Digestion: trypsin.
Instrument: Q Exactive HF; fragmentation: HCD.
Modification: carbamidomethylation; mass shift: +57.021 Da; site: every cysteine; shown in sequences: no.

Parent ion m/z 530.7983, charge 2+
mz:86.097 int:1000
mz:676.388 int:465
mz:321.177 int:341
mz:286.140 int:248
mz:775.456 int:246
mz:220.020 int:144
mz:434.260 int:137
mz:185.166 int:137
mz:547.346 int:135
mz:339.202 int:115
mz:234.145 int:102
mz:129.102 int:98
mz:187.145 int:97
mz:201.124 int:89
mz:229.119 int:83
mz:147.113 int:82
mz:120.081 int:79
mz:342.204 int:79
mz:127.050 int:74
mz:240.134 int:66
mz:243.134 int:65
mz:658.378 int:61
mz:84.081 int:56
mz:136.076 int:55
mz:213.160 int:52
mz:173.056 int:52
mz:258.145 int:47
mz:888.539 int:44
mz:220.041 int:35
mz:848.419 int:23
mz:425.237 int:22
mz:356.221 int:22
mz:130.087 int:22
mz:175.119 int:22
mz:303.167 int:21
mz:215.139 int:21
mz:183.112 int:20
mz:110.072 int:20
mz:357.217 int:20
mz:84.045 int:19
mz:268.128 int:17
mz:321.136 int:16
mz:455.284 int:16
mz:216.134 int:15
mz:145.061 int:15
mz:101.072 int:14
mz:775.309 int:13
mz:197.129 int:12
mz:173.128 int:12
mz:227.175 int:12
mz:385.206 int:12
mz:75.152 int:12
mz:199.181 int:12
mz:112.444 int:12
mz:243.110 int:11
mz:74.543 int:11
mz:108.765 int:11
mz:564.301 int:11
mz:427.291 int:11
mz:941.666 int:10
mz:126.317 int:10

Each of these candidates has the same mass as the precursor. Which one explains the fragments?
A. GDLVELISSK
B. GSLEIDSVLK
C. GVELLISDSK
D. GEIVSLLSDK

Select A (GDLVELISSK).

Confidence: 99%
Annotation:
84.045 imm(E-H2O)
84.081 imm(K-NH3)
86.097 imm(L/I)
129.102 y1-H2O
130.087 y1-NH3
145.061 a2
147.113 y1
173.056 b2
173.128 IS-CO internal
183.112 IS-H2O internal
185.166 LV-CO internal
199.181 LI-CO internal
201.124 IS internal
213.160 LV internal
215.139 EL-CO internal
216.134 y2-H2O
227.175 LI internal
229.119 DL internal
234.145 y2
243.134 EL internal
258.145 a3
268.128 b3-H2O
286.140 b3
303.167 y3-H2O
321.177 y3
342.204 LVE internal
385.206 b4
434.260 y4
455.284 LVEL internal
547.346 y5
658.378 y6-H2O
676.388 y6
775.456 y7
888.539 y8